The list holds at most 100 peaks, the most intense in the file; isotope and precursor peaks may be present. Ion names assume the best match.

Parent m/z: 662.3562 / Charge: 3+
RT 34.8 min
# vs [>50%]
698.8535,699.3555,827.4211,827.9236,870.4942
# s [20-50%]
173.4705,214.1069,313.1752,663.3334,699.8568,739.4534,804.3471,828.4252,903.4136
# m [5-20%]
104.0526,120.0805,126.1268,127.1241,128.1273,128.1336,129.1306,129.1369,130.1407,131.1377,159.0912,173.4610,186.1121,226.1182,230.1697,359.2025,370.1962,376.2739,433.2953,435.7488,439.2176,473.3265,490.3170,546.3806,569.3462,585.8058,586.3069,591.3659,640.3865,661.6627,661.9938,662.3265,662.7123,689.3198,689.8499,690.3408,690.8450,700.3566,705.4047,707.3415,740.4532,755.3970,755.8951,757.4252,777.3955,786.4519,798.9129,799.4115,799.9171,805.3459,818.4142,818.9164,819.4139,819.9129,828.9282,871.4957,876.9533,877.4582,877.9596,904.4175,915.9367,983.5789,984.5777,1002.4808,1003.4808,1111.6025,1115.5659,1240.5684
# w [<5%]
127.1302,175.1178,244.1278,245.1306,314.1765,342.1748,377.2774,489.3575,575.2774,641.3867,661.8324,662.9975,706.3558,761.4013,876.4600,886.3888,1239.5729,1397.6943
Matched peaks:
y1+ +R	175.1178
y3+ +PS	359.2025
y5+ +SE	575.2774
y6+ +N	689.3198
y7+ +D	804.3471
y8+ +V	903.4136
y9+ +V	1002.4808
y10+ +I	1115.5659
b3+ +(+229.16)-PLE	569.3462
b4+ +A	640.3865
b5+ +V	739.4534
b6+ +M	870.4942
b7+ +I	983.5789
y3-NH3+	342.1748
y8-NH3+	886.3888
Imm-M	104.0526
whole tag	230.1697
reporter	126.1268
reporter	127.1241
reporter	127.1302
reporter	128.1273
reporter	128.1336
reporter	129.1306
reporter	129.1369
reporter	130.1407
reporter	131.1377
b4+ iso1	641.3867
b5+ iso1	740.4532
y7+ iso1	805.3459
b6+ iso1	871.4957
y8+ iso1	904.4175
b7+ iso1	984.5777
y9+ iso1	1003.4808
Likeliest peptide: (+229.16)-PLEAVMIVVDNSEPSR
Confidence: 0.99
Elemental formula: C83[13C]4H146N21[15N]O28S
Calculated mass: 1984.0502 Da
Matched intensity: 31%
Backbone bonds with an ion: 11 of 15
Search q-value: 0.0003
From protein: 26S proteasome regulatory subunit-like protein (CTHT_0003230, G0RZK0)
Species: Chaetomium thermophilum
Residues whose order the peaks leave open: P1-E3, S12-E13, P14-S15

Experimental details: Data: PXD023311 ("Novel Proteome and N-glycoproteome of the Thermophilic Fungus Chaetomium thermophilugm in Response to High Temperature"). Biological source: Thermochaetoides thermophila. Sample details: strain: CGMCC 3.17990; material: mycelium; medium: CCM medium; time: 3 days growth; temperature: 30, 50 and 55 °C mixed in one TMT set; fraction: 1. The digesting enzyme was trypsin. Instrument: Q Exactive Plus; fragmentation: HCD.